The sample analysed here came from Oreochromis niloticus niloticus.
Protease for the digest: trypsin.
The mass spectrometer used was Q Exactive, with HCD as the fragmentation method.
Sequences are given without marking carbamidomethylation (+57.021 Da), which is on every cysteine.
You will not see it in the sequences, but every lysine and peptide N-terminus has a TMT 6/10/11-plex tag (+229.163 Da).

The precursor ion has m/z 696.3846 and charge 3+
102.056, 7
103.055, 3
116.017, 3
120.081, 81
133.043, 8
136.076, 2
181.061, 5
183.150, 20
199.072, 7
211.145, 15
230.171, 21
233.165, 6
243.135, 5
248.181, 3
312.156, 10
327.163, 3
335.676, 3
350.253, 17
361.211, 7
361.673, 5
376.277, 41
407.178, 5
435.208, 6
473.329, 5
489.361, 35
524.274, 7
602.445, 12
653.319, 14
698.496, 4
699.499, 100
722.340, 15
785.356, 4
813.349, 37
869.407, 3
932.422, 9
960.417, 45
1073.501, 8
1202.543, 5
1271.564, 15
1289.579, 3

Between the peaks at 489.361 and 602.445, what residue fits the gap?
Gap of 113.084 observed, consistent with residue mass 113.084 for leucine or isoleucine (L/I).

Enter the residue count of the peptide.
Peptide length = 13 residues.

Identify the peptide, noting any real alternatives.
MYECFIESVPLLK (confidence 0.99)

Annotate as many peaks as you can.
102.06 is imm E | 120.08 is imm F | 133.04 is imm C(cam) | 136.08 is imm Y | 183.15 is PL-CO internal | 211.15 is PL internal | 230.17 is tag ion | 243.14 is IE internal | 350.25 is y4 2+ | 361.21 is b1 | 376.28 is y1 | 489.36 is y2 | 524.27 is b2 | 602.45 is y3 | 653.32 is b3 | 699.50 is y4 | 785.36 is a4 | 813.35 is b4 | 932.42 is a5 | 960.42 is b5 | 1073.50 is b6 | 1202.54 is b7 | 1271.56 is b8-H2O | 1289.58 is b8